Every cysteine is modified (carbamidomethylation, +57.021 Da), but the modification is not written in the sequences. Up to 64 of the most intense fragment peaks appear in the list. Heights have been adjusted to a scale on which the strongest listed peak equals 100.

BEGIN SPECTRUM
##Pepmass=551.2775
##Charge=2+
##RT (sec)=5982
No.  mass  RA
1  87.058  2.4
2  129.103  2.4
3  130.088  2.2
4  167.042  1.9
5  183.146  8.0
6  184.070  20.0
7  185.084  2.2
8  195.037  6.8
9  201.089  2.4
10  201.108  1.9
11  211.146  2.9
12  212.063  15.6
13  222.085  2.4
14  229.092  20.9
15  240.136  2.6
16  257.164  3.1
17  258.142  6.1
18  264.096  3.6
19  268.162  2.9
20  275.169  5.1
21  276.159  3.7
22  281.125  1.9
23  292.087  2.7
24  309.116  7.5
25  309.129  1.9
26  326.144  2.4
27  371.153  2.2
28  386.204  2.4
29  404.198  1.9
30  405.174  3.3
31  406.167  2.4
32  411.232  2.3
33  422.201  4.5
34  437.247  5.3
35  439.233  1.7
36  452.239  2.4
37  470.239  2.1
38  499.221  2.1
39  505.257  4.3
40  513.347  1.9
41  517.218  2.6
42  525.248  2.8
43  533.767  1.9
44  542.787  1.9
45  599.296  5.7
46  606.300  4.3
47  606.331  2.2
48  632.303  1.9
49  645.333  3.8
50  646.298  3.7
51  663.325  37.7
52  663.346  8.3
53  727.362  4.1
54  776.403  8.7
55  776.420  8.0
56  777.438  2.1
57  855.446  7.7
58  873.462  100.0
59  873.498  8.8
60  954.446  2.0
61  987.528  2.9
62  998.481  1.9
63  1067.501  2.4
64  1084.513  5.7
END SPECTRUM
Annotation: {"y1-H2O": 129.103, "y1-NH3": 130.088, "b2-NH3": 212.063, "b2": 229.092, "y2-NH3": 258.142, "internal PLG": 268.162, "y2": 275.169, "b3-NH3": 309.116, "b3": 326.144, "y3-H2O": 386.204, "a4": 411.232, "b4-NH3": 422.201, "b4": 439.233, "y4": 505.257, "internal PLGTTE": 599.296, "y5": 606.300, "y6-NH3": 646.298, "y6": 663.325, "y7": 776.420, "y8-H2O": 855.446, "y8": 873.462}
Interpretation: NNPLGTTEQK, 99%
Modified residues: none | Precursor error: -5.2 ppm | Share of listed intensity explained: 61% | Cleavages seen: 6 of 9 | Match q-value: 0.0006 | Measured neutral mass: 1100.540 Da | Order not fixed by the main ion series: T7-E8, Q9-K10

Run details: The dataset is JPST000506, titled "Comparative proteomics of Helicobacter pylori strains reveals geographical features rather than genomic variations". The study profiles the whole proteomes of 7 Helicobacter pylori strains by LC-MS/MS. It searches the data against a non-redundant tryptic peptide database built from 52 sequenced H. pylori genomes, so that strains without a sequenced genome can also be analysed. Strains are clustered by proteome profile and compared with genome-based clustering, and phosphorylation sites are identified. The sample: organism: Helicobacter pylori. Digestion protease: trypsin.